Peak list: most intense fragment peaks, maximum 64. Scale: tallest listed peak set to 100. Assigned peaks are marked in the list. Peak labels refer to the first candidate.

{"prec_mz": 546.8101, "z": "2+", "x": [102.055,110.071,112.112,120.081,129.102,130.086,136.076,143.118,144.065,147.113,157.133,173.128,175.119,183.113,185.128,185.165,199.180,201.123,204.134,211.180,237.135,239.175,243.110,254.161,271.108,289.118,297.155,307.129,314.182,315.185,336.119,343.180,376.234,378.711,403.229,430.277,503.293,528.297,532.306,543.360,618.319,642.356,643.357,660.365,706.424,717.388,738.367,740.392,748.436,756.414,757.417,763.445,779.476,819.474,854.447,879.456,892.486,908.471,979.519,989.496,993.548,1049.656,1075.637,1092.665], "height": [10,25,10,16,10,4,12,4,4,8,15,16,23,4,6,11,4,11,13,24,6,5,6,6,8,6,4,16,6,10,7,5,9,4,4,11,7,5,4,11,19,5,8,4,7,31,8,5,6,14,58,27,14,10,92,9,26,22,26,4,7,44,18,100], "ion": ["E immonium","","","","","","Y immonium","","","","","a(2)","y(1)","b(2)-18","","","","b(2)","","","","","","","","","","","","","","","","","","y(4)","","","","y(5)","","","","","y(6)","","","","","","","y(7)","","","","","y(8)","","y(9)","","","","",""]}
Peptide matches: {"LSEGYLALAR": "90%"}
Elemental formula: C49H81N13O15; Bond coverage: 7 of 9; Measured neutral mass: 1091.606 Da

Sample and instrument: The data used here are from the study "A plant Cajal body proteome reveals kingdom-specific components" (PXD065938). The sample was obtained from Nicotiana benthamiana. Sample conditions: material: leaf nuclear fractions and isolated Cajal bodies; extract: fluorescence-activated sorted nuclei and particles, crosslink reversed; method: label-free, Orbitrap Exploris 480, top20 HCD; pooled peak list. Proteolysis: trypsin. Note that fragments of known charge are reported as if singly charged.